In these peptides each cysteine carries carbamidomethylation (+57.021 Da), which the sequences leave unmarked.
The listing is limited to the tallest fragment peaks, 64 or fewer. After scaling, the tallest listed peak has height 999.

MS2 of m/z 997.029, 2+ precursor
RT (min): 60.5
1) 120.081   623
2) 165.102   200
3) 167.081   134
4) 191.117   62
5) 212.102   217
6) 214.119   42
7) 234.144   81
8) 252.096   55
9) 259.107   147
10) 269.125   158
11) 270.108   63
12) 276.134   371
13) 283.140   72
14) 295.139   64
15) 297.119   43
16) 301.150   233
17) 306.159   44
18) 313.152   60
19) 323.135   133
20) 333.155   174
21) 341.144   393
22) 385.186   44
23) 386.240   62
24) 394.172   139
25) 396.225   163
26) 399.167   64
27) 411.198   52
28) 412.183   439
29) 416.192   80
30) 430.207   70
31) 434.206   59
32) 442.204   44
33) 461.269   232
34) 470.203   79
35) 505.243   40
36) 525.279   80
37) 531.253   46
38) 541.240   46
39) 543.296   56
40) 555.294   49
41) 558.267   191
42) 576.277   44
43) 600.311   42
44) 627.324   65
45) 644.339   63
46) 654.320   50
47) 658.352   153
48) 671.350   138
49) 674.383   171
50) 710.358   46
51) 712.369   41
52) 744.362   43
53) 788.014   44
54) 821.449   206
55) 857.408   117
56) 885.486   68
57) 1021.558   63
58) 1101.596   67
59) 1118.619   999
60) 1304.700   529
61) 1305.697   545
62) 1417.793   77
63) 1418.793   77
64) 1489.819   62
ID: FQGTAAIWPSLFNVNLSK (confidence 99%)
Elemental formula: C94H141N23O25
Calculated mass: 1992.0469 Da
Matched intensity: 59%
Source protein: Ligand-gated cation channel ZACN (ZACN, Q401N2)
Measured neutral mass: 1992.043 Da
Stretches of unproven order: F1-Q2, S10-L11, N13-V14, N15-L16, S17-K18
Explained peaks: 1118.619 [y10] | 120.081 [imm F] | 1305.697 [y11 isotope] | 1304.700 [y11] | 276.134 [b2] | 301.150 [int. GTAA] | 461.269 [y4] | 821.449 [y7] | 558.267 [b6-H2O] | 333.155 [b3] | 674.383 [y6] | 658.352 [int. PSLFNV] | 259.107 [b2-NH3] | 671.350 [b7-H2O] | 234.144 [y2] | 416.192 [b4-H2O] | 1418.793 [y12 isotope] | 1417.793 [y12] | 1101.596 [y10-NH3] | 1021.558 [y9] | 644.339 [y11-NH3++] | 434.206 [b4] | 576.277 [b6] | 214.119 [int. NV] | 505.243 [b5]

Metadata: The biological material was derived from Homo sapiens. How were the ions fragmented? By HCD.